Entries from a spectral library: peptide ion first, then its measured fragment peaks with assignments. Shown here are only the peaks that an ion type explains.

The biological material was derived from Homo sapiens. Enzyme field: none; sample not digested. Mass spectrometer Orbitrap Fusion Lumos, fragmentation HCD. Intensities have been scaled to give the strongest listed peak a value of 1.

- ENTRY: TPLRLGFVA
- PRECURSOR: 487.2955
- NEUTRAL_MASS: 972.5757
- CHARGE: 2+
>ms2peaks
120.0808[0.10] [imm. F]
171.1127[0.09] [a(2)]
189.1233[0.14] [y(2)]
199.1077[0.03] [b(2)]
319.7032[0.05] [b(6) 2+]
393.2368[0.09] [b(7) 2+]
436.7705[0.10] [y(8) 2+]
442.7723[0.04] [b(8) 2+]
468.2928[0.05] [b(4)]
638.3975[0.16] [b(6)]
662.3989[0.06] [y(6)]
684.4184[0.20] [internal PLRLGF]
757.4722[0.21] [a(7)]
767.4551[0.03] [b(7)-H2O]
775.4820[0.23] [y(7)]
785.4667[1.00] [b(7)]
856.5418[0.07] [a(8)]
872.5344[0.12] [y(8)]
884.5347[0.11] [b(8)]
END
Confidence in the match: near certain